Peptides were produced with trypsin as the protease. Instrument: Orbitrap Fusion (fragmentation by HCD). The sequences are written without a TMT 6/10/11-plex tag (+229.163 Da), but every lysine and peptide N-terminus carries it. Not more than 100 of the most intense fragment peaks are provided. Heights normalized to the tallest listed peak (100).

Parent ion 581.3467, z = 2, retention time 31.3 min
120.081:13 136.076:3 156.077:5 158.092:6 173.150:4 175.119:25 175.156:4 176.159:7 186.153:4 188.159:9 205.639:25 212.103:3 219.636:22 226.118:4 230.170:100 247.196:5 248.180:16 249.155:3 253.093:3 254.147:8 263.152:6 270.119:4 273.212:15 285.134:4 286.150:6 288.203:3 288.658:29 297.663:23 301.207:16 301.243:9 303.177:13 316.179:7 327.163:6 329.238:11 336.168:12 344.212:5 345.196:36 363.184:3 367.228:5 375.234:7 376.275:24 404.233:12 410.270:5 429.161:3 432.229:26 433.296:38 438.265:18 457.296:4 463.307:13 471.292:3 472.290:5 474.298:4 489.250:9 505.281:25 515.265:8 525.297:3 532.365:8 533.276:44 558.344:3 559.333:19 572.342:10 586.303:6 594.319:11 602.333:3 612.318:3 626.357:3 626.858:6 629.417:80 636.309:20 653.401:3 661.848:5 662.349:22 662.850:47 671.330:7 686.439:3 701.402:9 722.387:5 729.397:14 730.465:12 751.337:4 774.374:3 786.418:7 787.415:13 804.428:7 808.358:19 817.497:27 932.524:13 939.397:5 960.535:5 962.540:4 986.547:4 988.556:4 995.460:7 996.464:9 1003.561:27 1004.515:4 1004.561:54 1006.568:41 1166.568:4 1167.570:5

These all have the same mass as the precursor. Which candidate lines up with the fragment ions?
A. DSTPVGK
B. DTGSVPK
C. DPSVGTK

(A)
The counts of b and y ions that match are 11 for A, 4 for B and 4 for C.

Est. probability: 0.99
Peak labels:
intact tag 230.17
internal-PVG 254.15
b1 345.20
y1 376.28
a2 404.23
b2 432.23
y2 433.30
a3 505.28
b3-H2O 515.27
y3 532.37
b3 533.28
precursor-H2O 2+ 572.34
b4-H2O 612.32
y4 629.42
a5 701.40
b5 729.40
y5 730.47
b6 786.42
y6 817.50